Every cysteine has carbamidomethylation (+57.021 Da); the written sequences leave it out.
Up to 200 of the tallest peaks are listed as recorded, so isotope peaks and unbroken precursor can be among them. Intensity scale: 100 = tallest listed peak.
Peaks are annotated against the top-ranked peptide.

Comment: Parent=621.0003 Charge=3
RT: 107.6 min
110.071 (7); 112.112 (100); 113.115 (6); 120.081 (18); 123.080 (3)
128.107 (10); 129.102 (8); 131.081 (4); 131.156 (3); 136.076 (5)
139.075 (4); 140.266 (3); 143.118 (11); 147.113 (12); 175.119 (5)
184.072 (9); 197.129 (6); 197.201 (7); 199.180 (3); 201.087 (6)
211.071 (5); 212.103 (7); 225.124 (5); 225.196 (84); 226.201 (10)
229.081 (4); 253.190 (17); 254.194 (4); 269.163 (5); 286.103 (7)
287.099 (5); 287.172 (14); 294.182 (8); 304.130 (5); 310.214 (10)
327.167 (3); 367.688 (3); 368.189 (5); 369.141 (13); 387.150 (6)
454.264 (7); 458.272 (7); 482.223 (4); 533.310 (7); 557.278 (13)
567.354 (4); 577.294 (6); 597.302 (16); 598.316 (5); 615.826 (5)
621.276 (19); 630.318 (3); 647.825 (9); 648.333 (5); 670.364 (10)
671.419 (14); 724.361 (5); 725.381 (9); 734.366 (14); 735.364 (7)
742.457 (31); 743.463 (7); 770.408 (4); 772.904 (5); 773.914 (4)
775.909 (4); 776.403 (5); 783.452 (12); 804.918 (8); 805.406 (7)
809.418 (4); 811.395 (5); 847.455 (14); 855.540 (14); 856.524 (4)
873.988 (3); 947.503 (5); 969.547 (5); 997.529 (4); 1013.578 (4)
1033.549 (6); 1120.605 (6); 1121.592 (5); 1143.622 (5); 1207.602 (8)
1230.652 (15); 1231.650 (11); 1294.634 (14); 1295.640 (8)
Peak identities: 147.113 is y1 +K, 294.182 is y2 +F, 197.129 is y3++ +V, 597.302 is y5 +GM(ox), 734.366 is y6 +H, 367.688 is y6++, 847.455 is y7 +L, 1033.549 is y9 +SV, 1120.605 is y10 +S, 1207.602 is y11 +S, 1294.634 is y12 +S, 647.825 is y12++, 776.403 is y15++ +SGI, 804.918 is y16++ +G, 253.190 is b2 +(+26)-IL, 310.214 is b3 +G, 454.264 is b5 +SG, 567.354 is b6 +I, 129.102 is y1-H2O, 533.310 is y5-CH4SO, 670.364 is y6-CH4SO, 783.452 is y7-CH4SO, 969.547 is y9-CH4SO, 1143.622 is y11-CH4SO, 1230.652 is y12-CH4SO, 615.826 is y12-CH4SO++, 724.361 is y14-NH3++, 772.904 is y16-CH4SO++, 112.112 is a1, 225.196 is a2, 110.071 is immonium H, 120.081 is immonium F, 113.115 is a1 iso1, 226.201 is a2 iso1, 254.194 is b2 iso1, 648.333 is y12++ iso1, 735.364 is y6 iso1, 1231.650 is y12-CH4SO iso1, 1295.640 is y12 iso1
Matches:
* (+26)-ILGSGISSSSVLHGM(ox)VFK | highly likely, 85%
* anything else | less likely, 15%
Calculated monoisotopic mass: 1859.9815 Da | Intensity explained: 59% | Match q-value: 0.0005 | Order taken from the database: I1-L2, S4-G5, S10-V11, G14-M15

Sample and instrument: Enzymatic digestion was performed using trypsin. Dissociation method: HCD.